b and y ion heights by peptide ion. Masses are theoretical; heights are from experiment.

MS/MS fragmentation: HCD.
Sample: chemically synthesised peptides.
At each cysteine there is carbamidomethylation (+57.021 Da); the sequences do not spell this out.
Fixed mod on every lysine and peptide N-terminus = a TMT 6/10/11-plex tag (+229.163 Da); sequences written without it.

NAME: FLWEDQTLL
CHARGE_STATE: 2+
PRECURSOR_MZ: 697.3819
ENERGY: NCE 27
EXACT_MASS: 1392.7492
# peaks
805.445; 100 b4
1149.578; 93 b7
245.186; 62 y2
1048.530; 62 b6
676.402; 60 b3
920.472; 55 b5
490.323; 33 b2
346.234; 7 y3
377.239; 7 b1
132.102; 5 y1
1262.662; 5 b8

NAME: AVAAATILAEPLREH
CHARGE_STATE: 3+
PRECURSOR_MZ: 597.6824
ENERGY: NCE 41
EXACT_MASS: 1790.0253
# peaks
714.435; 100 b6
613.387; 97 b5
542.350; 95 b4
651.357; 91 y5
471.313; 59 b3
851.437; 51 y7
400.276; 29 b2
964.521; 25 y8
156.077; 20 y1
780.400; 19 y6
301.207; 18 b1
326.182; 16 y5(2+)
554.305; 7 y4
285.119; 6 y2
441.220; 6 y3
1077.605; 3 y9
940.603; 2 b8
482.764; 1 y8(2+)
1178.653; 1 y10

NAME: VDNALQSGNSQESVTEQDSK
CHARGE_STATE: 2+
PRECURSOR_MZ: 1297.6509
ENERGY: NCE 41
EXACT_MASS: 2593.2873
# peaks
463.308; 100 y2
444.266; 89 b2
629.346; 70 b4
558.308; 68 b3
742.430; 40 b5
329.239; 27 b1
376.276; 26 y1
870.488; 25 b6
578.335; 21 y3
706.393; 20 y4
936.484; 18 y6
835.436; 12 y5
1122.584; 7 y8
957.520; 6 b7
1035.552; 4 y7
1128.585; 4 b9
1014.542; 3 b8
1251.627; 3 y9
1215.617; 2 b10
1343.675; 1 b11

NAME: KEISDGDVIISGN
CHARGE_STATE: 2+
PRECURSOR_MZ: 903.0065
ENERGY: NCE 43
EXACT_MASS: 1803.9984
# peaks
602.335; 100 b7(2+)
1203.662; 11 b7
133.061; 7 y1
651.869; 7 b8(2+)
587.428; 4 b1
716.471; 4 b2
190.082; 3 y2
277.114; 3 y3
544.821; 3 b6(2+)
1031.614; 3 b5
829.555; 1 b3
1302.731; 1 b8

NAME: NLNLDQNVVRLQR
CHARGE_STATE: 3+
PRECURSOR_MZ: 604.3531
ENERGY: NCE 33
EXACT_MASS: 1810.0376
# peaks
506.804; 100 y8(2+)
799.451; 39 b5
175.119; 24 y1
571.340; 20 b3
818.970; 18 b12(2+)
344.213; 10 b1
457.297; 9 b2
684.424; 8 b4
734.423; 7 y12(2+)
416.262; 5 y3
677.881; 4 y11(2+)
698.399; 3 b10(2+)
754.941; 3 b11(2+)
303.178; 2 y2
336.219; 2 y5(2+)
442.775; 2 y7(2+)
564.318; 2 y9(2+)
620.860; 2 y10(2+)
671.431; 2 y5
927.510; 2 b6
1041.553; 2 b7
385.753; 1 y6(2+)

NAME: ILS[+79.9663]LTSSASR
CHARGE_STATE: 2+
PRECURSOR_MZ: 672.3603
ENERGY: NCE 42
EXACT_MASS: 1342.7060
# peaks
343.254; 100 b1
175.119; 79 y1
456.338; 34 b2
721.384; 12 y7
507.252; 10 y5
262.151; 9 y2
333.188; 7 y3
420.220; 7 y4
608.300; 6 y6

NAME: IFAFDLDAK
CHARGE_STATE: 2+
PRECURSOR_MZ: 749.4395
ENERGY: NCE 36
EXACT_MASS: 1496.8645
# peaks
447.313; 100 y2
343.254; 60 b1
823.455; 52 b5
1051.566; 48 b7
1155.625; 44 y8
675.424; 41 y4
490.323; 37 b2
561.360; 33 b3
937.519; 24 y6
376.276; 23 y1
1008.556; 22 y7
562.340; 20 y3
790.451; 19 y5
708.428; 13 b4
936.539; 9 b6
1122.603; 8 b8

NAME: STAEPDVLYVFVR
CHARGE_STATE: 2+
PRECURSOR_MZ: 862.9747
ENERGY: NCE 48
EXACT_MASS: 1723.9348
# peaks
830.409; 100 b6
618.330; 88 b4
175.119; 78 y1
418.250; 50 b2
317.202; 44 b1
489.287; 38 b3
929.478; 29 b7
895.540; 25 y7
421.256; 14 y3
1107.620; 11 y9
274.187; 9 y2
520.324; 9 y4
1042.562; 9 b8
683.388; 8 y5
796.472; 4 y6
715.382; 2 b5
1205.625; 2 b9

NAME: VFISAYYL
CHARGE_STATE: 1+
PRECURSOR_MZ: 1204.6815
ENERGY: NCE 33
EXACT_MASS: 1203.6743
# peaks
476.307; 100 b2
676.423; 78 b4
747.460; 76 b5
329.239; 67 b1
589.391; 64 b3
910.524; 61 b6
1073.587; 20 b7
295.165; 4 y2
132.102; 1 y1

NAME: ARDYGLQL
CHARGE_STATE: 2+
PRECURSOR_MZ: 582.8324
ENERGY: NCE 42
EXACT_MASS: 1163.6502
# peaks
396.714; 100 b5(2+)
517.285; 68 b7(2+)
132.102; 61 y1
453.256; 61 b6(2+)
792.420; 61 b5
905.504; 41 b6
301.207; 27 b1
260.160; 24 y2
572.335; 24 b3
368.203; 15 b4(2+)
457.308; 15 b2
735.399; 10 b4
1033.563; 7 b7

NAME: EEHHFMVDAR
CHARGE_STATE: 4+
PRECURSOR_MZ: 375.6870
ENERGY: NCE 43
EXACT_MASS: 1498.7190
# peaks
625.314; 100 b3
246.156; 85 y2
488.255; 76 b2
175.119; 38 y1
359.213; 27 b1
361.183; 27 y3
460.251; 23 y4
381.690; 11 b4(2+)
313.161; 4 b3(2+)
762.373; 2 b4
455.224; 1 b5(2+)

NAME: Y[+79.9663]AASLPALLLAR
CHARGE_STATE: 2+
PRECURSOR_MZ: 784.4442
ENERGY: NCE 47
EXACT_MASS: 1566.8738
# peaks
175.119; 100 y1
815.390; 67 b5
473.200; 58 b1
702.306; 53 b4
615.274; 44 b3
544.237; 34 b2
753.498; 32 y7
983.480; 28 b7
246.156; 23 y2
359.240; 21 y3
472.324; 14 y4
585.408; 9 y5
866.582; 9 y8
1095.688; 9 y11
953.614; 7 y9
912.443; 6 b6
1024.651; 6 y10
656.445; 3 y6

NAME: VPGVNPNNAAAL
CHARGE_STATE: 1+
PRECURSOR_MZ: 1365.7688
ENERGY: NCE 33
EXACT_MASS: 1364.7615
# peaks
329.239; 100 b1
696.424; 79 b5
1037.537; 62 y11
582.381; 37 b4
670.352; 29 y7
1021.563; 19 b8
1092.600; 19 b9
483.313; 18 b3
1163.637; 18 b10
1234.674; 11 b11
907.520; 9 b7
784.395; 7 y8
793.477; 6 b6
426.291; 4 b2
459.256; 1 y5

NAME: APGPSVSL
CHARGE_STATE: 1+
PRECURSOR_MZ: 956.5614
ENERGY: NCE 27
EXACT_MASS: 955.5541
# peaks
656.361; 100 y7
301.207; 25 b1
738.435; 13 b6
455.282; 6 b3
502.287; 6 y5
825.467; 6 b7
639.366; 5 b5
398.260; 3 b2
559.309; 2 y6